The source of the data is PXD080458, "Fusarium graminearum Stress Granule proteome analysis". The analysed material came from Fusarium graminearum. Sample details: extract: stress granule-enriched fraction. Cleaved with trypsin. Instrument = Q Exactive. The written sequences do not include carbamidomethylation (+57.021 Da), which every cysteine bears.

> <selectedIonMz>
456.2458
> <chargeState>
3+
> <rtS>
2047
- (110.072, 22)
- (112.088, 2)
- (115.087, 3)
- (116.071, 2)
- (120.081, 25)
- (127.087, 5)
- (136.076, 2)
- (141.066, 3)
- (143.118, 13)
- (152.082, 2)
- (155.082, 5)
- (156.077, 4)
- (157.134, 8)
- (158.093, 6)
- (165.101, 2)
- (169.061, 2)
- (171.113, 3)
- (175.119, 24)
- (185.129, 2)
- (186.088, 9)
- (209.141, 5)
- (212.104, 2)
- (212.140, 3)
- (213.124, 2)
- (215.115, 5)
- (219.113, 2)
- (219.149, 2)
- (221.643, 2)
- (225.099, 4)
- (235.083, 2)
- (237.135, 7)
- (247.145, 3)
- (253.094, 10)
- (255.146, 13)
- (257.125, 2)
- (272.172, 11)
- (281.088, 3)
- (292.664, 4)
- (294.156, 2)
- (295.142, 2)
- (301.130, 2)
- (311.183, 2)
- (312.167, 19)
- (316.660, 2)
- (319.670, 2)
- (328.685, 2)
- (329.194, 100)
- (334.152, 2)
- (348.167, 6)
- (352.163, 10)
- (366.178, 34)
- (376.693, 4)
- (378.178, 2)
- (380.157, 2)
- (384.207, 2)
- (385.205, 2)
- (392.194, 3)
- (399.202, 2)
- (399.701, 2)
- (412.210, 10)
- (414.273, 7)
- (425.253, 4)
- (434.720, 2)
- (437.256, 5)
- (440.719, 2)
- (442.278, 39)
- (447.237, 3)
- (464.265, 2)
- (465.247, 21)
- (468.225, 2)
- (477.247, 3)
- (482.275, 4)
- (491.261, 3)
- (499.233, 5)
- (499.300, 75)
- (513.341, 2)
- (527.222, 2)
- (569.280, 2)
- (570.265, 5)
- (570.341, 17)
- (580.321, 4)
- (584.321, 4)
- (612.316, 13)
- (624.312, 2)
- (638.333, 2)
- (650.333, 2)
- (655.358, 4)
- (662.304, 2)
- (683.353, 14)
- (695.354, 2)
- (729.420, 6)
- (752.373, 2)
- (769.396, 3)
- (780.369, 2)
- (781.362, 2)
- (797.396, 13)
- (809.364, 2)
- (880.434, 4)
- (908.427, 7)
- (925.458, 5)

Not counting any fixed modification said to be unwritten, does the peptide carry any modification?
No modifications to list.

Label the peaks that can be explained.
  175.119 y1 +R
  272.172 y2 +P
  329.194 y3 +G
  165.101 y3^2
  442.278 y4 +L
  221.643 y4^2
  499.300 y5 +G
  570.341 y6 +A
  366.178 b3 +IDH
  465.247 b4 +V
  612.316 b5 +F
  683.353 b6 +A
  797.396 b7 +N
  399.202 b7^2
  434.720 b8^2 +A
  925.458 b9 +G
  158.093 y1-NH3
  255.146 y2-NH3
  311.183 y3-H2O
  312.167 y3-NH3
  425.253 y4-NH3
  482.275 y5-NH3
  348.167 b3-H2O
  447.237 b4-H2O
  780.369 b7-NH3
  908.427 b9-NH3
  584.321 a5
  655.358 a6
  769.396 a7
  127.087 int GP-CO
  143.118 int GL-CO
  155.082 int GP
  171.113 int GL
  186.088 int AN
  209.141 int HV-CO
  219.113 int FA
  219.149 int VF-CO
  225.099 int DH-CO
  237.135 int HV
  247.145 int VF
  253.094 int DH
  257.125 int ANA
  352.163 int DHV
  384.207 int HVF
  499.233 int DHVF
  110.072 immonium H
  112.088 immonium R-NH3
  120.081 immonium F
  399.701 b7^2 isotope

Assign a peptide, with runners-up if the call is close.
IDHVFANAGLGPR [99%]

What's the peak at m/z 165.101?
Ion y3^2 is the peak at m/z 165.101: the last 3 residues (GPR), charge 2+.

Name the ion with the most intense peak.
m/z 329.194 represents y3, namely the last 3 residues (GPR), charge 1+.

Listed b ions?
b3, b4, b5, b6, b7, b8 and b9.